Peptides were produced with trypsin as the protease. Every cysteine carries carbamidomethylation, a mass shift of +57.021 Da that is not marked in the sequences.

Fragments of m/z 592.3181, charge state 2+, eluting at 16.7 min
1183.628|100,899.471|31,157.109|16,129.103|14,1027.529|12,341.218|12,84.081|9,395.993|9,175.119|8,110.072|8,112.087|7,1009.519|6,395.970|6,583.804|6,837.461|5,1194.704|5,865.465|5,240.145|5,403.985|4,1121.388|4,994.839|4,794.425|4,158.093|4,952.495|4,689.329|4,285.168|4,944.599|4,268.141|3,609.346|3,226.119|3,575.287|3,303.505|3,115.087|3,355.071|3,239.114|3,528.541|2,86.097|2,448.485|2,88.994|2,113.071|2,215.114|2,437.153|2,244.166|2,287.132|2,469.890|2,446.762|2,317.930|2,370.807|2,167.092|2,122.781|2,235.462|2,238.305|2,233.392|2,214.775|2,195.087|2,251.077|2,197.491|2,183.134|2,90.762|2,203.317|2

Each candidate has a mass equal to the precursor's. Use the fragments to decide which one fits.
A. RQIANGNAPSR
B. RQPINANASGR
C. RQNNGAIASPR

RQPINANASGR (B). Looking at matched b and y ions, we get 5 for A, 11 for B and 5 for C.

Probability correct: 99%
Labelled peaks:
- y1, 175.119
- y6, 575.287
- y7, 689.329
- y9, 899.471
- y10, 1027.529
- b2, 285.168
- b5, 609.346
- b7, 794.425
- b8, 865.465
- b9, 952.495
- b10, 1009.519
- y1-H2O, 157.109
- y1-NH3, 158.093
- y2-NH3, 215.114
- b2-NH3, 268.141
- parent-NH3++, 583.804
- parent, 1183.628
- imm L/I, 86.097
- imm R-NH3, 112.087